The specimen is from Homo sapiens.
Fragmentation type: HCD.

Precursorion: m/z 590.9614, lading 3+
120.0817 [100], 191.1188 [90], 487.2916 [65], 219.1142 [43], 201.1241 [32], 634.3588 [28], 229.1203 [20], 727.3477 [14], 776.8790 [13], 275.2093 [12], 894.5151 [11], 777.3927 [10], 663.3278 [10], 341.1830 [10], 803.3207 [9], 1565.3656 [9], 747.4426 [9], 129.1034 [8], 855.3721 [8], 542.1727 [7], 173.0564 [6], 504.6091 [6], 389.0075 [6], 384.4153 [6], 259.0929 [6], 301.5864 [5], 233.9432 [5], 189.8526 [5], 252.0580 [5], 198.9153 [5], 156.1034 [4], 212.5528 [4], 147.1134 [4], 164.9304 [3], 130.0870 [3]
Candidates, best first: {"AFVEGDEEFLFPDKK": 0.99}
Formula: C83H119N17O26 | Theoretical neutral mass: 1769.8512 Da | Error: +6.3 ppm | Matched intensity: 81% | Bonds covered: 8 of 14 | Organism: Homo sapiens | Order taken from the database: A1-F2, E4-E8, P12-D13
Explained peaks:
147.1134 y(1)
275.2093 y(2)
487.2916 y(4)
634.3588 y(5)
747.4426 y(6)
894.5151 y(7)
727.3477 y(12)^2
776.8790 y(13)^2
219.1142 b(2)
129.1034 y(1)-H2O
130.0870 y(1)-NH3
191.1188 a(2)
173.0564 int GD
201.1241 int VE-CO
229.1203 int VE
259.0929 int EE
341.1830 int PDK
120.0817 imm. F